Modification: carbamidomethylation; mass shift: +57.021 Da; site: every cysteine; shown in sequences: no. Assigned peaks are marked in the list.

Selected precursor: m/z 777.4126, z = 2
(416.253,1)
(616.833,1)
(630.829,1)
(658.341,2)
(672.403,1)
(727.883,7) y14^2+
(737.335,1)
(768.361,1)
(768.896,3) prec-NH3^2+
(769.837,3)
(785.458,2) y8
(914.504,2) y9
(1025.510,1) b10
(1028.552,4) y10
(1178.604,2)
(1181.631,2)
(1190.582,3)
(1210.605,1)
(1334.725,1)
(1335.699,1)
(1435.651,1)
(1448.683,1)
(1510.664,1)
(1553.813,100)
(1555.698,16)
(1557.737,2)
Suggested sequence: VPESLNENAAIALGR (highly likely, 90%)
Mods: none
Chemical formula: C66H112N20O23
Theoretical neutral mass: 1552.8209 Da
Explained intensity: 11%
Cleavages seen: 5 of 14
From protein: Importin N-terminal domain-containing protein (PDIGIT_LOCUS9445, A0A9W4XLG8)
Location: 809-823
Species: Periconia digitata
Observed mass: 1552.811 Da

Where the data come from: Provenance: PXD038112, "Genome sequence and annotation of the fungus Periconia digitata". Organism: Periconia digitata. Experimental condition: strain: Y3 (CNCM I-4278); material: mycelium. The peptides come from proteins digested with trypsin. Mass spectrometer used: timsTOF Pro.